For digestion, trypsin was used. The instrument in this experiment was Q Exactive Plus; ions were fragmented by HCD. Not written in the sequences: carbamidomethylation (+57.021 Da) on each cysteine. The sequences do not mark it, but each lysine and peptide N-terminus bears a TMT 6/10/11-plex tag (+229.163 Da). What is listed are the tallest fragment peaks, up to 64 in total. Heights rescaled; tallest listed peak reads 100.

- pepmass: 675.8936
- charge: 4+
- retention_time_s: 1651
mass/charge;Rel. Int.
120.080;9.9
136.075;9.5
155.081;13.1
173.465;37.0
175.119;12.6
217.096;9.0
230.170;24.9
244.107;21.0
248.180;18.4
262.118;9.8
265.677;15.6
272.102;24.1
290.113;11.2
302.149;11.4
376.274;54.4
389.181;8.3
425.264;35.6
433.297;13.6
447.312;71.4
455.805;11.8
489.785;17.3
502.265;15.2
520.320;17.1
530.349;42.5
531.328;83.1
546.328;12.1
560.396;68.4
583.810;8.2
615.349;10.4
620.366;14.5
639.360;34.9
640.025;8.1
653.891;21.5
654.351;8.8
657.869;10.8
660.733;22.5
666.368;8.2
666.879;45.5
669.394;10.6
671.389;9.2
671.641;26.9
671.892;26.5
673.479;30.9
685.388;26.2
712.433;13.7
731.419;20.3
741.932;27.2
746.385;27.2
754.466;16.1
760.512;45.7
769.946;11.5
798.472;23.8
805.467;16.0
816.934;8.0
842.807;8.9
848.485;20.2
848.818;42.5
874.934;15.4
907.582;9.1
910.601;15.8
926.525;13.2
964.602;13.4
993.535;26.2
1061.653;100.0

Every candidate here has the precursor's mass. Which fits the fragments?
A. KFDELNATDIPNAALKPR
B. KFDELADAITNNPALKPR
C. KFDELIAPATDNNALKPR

B, namely KFDELADAITNNPALKPR. Matched b and y ions stand at 8 for A, 13 for B and 8 for C.

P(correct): 99%
Annotated peaks:
m/z 120.08: immonium F
m/z 175.12: y(1)+
m/z 230.17: tag ion
m/z 425.26: b(3)++
m/z 455.81: y(6)++
m/z 489.79: b(4)++
m/z 546.33: b(5)++
m/z 620.37: y(9)++
m/z 639.36: b(7)++
m/z 666.37: b(8)-NH3++
m/z 671.39: precursor-H2O++++
m/z 671.64: precursor-NH3++++
m/z 671.89: precursor-NH3++++ iso1
m/z 712.43: y(11)++
m/z 731.42: b(9)++
m/z 769.95: y(12)++
m/z 805.47: y(13)++
m/z 910.60: y(6)+
m/z 926.53: y(15)++